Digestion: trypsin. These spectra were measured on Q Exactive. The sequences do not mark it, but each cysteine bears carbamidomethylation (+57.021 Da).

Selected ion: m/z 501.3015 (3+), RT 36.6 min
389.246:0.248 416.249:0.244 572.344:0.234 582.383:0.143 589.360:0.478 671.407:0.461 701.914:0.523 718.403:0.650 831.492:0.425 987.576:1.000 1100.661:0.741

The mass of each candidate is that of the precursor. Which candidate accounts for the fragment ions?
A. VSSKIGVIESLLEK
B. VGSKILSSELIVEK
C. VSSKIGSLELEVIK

A (VSSKIGVIESLLEK).

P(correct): 99%
Fragment assignments:
389.246 y3
416.249 y7^2+
572.344 b6
589.360 y5
671.407 b7
701.914 y13^2+
718.403 y6
831.492 y7
987.576 y9
1100.661 y10